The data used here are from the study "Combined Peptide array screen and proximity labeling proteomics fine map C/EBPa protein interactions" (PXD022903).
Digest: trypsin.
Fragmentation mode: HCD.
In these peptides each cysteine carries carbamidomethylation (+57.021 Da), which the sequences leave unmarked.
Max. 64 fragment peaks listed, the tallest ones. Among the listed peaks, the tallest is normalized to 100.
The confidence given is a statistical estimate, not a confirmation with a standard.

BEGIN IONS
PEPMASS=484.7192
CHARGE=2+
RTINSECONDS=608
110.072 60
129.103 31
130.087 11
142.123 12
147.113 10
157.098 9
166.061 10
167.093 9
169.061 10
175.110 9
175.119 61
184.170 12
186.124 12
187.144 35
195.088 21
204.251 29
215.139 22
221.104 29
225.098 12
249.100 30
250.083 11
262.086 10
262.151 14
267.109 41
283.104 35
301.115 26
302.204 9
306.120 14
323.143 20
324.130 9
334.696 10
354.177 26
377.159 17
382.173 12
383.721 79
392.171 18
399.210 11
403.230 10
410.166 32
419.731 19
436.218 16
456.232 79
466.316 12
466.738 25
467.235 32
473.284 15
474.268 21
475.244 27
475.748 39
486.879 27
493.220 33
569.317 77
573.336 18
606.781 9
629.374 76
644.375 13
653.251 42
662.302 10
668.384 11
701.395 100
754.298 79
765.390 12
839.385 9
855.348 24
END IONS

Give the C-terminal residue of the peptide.
It is arginine (R).

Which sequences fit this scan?
LTTCTGCR (confidence 99%)

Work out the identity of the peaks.
175.119 y1 | 187.144 a2 | 215.139 b2 | 392.171 y3 | 493.220 y4 | 653.251 y5 | 754.298 y6 | 855.348 y7

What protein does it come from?
Zinc finger MYM-type protein 2 (ZMYM2, Q9UBW7), residues 533 to 540.

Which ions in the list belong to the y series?
y1, y3, y4, y5, y6 and y7.

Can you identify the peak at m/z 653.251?
What appears at m/z 653.251 is y5, namely the last 5 residues (CTGCR), charge 1+.